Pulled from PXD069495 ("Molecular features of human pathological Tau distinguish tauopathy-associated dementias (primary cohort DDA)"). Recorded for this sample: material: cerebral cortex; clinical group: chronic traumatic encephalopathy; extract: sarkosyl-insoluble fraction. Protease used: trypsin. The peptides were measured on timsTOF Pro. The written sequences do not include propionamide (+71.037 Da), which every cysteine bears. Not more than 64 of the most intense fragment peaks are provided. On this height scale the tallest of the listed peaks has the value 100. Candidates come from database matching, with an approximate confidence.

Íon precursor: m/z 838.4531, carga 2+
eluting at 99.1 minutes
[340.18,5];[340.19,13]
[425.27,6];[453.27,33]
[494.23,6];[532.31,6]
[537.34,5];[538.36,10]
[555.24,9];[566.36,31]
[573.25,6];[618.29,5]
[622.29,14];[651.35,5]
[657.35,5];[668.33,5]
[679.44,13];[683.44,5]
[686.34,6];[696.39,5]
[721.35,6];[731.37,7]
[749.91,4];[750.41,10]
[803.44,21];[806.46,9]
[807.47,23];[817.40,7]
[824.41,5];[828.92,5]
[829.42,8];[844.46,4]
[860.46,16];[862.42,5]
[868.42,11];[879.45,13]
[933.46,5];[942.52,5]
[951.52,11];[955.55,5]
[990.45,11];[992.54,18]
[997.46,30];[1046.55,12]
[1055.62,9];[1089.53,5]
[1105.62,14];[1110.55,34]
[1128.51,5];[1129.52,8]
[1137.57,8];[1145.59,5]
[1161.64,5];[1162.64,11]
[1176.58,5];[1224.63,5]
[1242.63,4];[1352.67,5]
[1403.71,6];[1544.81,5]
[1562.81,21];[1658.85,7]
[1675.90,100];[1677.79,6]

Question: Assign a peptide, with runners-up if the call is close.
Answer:
1. LPLEILEFVQEAM(ox)K	0.99

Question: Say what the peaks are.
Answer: 1675.90 = parent, 1110.55 = y9, 453.27 = b4, 566.36 = b5, 997.46 = y8, 1562.81 = y13, 622.29 = y5, 340.19 = int. PLE, 679.44 = b6, 1046.55 = y9-CH4SO, 868.42 = y7, 538.36 = a5, 806.46 = parent-CH4SO^2, 494.23 = y4, 425.27 = a4, 721.35 = y6, 1352.67 = y11, 1544.81 = y13-H2O, 955.55 = b8, 657.35 = y6-CH4SO, 668.33 = y11-NH3^2